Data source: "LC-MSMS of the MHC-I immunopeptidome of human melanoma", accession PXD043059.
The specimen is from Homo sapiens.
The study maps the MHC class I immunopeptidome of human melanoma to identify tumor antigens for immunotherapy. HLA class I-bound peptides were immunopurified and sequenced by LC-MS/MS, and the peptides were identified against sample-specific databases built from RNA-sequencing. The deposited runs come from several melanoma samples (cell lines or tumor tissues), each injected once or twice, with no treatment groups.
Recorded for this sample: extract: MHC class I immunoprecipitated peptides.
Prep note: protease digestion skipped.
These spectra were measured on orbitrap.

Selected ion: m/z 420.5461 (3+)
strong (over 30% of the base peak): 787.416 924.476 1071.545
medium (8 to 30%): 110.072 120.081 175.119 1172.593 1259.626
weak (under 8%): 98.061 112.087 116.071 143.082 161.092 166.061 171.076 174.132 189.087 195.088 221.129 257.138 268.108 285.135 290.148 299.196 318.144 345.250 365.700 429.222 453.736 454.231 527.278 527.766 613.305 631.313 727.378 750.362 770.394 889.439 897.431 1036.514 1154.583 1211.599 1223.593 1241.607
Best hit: STFHGGQVRDR (confident)
Modifications: none
Mass error: -0.2 ppm
Bond coverage: 7 of 10
Source protein: MAP/microtubule affinity-regulating kinase 4 (MARK4, Q96L34)
Peak labels: y8 = 924.48, y7 = 787.42, y9 = 1071.55, prec = 1259.63, imm. F = 120.08, imm. H = 110.07, y10 = 1172.59, y1 = 175.12, a2 = 161.09, y8-NH3^2 = 454.23, y7-NH3 = 770.39, internal FH = 285.14, b2 = 189.09, y8-H2O^2 = 453.74, y9-NH3^2 = 527.77, internal FH-CO = 257.14, y10-H2O = 1154.58, y6^2 = 365.70, b2-H2O = 171.08, imm. R-NH3 = 112.09, internal HG = 195.09, b3-H2O = 318.14, y3-NH3 = 429.22, y2 = 290.15